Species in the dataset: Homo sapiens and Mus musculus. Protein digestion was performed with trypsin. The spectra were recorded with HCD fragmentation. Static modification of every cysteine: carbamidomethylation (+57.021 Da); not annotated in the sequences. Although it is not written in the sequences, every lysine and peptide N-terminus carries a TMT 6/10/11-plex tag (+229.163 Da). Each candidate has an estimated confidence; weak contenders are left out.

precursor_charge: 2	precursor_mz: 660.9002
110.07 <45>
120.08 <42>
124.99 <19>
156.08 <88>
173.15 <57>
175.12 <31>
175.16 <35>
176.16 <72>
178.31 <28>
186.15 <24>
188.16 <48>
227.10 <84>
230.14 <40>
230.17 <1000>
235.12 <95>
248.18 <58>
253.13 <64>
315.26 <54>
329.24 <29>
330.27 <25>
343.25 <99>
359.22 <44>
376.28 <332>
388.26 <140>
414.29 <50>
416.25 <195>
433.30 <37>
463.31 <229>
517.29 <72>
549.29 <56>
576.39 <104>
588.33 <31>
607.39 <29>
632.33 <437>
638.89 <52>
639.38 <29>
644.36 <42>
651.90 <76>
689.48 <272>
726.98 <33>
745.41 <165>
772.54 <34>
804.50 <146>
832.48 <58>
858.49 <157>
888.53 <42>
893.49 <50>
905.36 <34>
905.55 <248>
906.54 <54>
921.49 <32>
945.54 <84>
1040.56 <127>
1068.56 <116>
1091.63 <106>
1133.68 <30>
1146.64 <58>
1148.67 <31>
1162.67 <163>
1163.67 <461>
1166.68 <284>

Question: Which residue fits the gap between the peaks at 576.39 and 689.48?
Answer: The gap equals 113.09 and corresponds to leucine or isoleucine (L/I), which has a residue mass of 113.08.

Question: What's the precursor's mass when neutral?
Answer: 1319.786 Da = 2 × (m/z − 1.00728).

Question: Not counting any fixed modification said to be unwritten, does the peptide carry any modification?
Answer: Negative.

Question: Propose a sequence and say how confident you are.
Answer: WTDLLSK - 99%

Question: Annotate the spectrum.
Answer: tag ion at 230.17 | y1 at 376.28 | a1 at 388.26 | b1 at 416.25 | y2 at 463.31 | b2 at 517.29 | y3 at 576.39 | b3 at 632.33 | precursor-H2O²⁺ at 651.90 | y4 at 689.48 | b4 at 745.41 | y5 at 804.50 | b5 at 858.49 | y6-NH3 at 888.53 | y6 at 905.55

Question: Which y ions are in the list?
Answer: y1, y2, y3, y4, y5 and y6.